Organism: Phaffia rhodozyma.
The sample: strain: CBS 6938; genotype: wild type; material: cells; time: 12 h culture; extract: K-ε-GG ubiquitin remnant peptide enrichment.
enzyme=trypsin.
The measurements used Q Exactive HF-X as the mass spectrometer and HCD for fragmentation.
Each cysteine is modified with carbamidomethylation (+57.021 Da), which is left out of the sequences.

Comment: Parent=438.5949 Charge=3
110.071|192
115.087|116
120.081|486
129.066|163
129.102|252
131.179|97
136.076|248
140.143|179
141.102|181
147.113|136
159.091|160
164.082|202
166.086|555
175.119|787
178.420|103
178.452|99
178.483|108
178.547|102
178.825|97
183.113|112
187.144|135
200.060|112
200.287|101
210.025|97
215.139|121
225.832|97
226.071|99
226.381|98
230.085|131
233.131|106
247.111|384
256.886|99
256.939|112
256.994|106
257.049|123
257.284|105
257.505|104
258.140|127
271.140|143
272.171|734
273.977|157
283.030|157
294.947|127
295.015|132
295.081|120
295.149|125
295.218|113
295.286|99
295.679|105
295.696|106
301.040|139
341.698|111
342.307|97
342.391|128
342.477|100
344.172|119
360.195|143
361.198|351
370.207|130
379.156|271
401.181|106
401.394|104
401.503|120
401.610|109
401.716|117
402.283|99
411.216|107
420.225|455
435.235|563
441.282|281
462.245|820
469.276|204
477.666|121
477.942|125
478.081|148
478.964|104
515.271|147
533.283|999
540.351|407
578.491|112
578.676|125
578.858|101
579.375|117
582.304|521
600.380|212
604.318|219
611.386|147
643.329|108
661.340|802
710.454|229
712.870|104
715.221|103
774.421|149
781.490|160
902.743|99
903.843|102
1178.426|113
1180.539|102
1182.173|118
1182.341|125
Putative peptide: VK[GG]VVLGAATWR (prob. 99%)
Mods: a diglycine remnant of ubiquitin on K2
Calculated monoisotopic mass: 1312.7616 Da
Share of listed intensity explained: 30%
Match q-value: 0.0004
Taxon: Phaffia rhodozyma
Neutral mass: 1312.763 Da
Labelled peaks: 159.091 immonium W; 175.119 y1; 258.140 y4-H2O^2; 344.172 y2-NH3; 361.198 y2; 441.282 b3; 462.245 y3; 515.271 y4-H2O; 533.283 y4; 540.351 b4; 604.318 y5; 643.329 y6-H2O; 661.340 y6; 710.454 b6; 774.421 y7; 781.490 b7